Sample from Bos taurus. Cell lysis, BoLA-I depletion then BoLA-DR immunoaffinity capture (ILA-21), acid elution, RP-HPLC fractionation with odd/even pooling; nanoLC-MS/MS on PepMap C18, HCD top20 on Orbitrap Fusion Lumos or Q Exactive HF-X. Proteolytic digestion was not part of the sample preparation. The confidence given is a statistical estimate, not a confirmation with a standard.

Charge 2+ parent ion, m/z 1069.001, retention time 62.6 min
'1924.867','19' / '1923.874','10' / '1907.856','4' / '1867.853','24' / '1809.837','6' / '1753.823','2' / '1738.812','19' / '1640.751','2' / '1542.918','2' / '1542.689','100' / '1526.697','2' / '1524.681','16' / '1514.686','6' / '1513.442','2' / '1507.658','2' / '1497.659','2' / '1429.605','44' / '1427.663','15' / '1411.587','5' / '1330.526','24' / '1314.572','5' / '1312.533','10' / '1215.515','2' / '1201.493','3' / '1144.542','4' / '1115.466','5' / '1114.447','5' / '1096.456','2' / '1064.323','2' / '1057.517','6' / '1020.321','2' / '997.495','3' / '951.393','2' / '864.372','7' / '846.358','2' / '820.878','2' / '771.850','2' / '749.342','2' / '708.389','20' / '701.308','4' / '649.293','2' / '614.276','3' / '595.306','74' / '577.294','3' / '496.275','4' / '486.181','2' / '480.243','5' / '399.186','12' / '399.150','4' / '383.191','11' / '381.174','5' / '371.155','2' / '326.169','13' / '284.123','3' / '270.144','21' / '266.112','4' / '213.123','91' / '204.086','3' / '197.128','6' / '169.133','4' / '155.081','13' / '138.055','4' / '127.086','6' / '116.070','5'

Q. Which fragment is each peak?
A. 116.070 = y1 | 213.123 = y2 | 270.144 = y3 | 399.186 = y4 | 595.306 = y6 | 708.389 = y7 | 399.150 = b4 | 486.181 = b5 | 614.276 = b6 | 701.308 = b7 | 864.372 = b8 | 951.393 = b9 | 1201.493 = b11 | 1330.526 = b12 | 1429.605 = b13 | 1542.689 = b14 | 771.850 = b14++ | 1738.812 = b16 | 1867.853 = b17 | 1924.867 = b18 | 381.174 = y4-H2O | 480.243 = y5-H2O | 577.294 = y6-H2O | 846.358 = b8-H2O | 1096.456 = b10-H2O | 1312.533 = b12-H2O | 1411.587 = b13-H2O | 1524.681 = b14-H2O | 1907.856 = b18-NH3 | 371.155 = a4 | 1514.686 = a14 | 127.086 = int(PG-CO) | 155.081 = int(PG) | 169.133 = int(PV-CO) | 197.128 = int(PV) | 266.112 = int(PGE-H2O) | 284.123 = int(PGE) | 326.169 = int(PVE) | 383.191 = int(PVEG)

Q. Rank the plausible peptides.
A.
  DPGESKSYSYSEVLPVEGPP (confidence 99%)

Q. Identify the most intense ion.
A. The identity of the m/z 1542.689 peak is b14: the first 14 residues (DPGESKSYSYSEVL), charge 1+.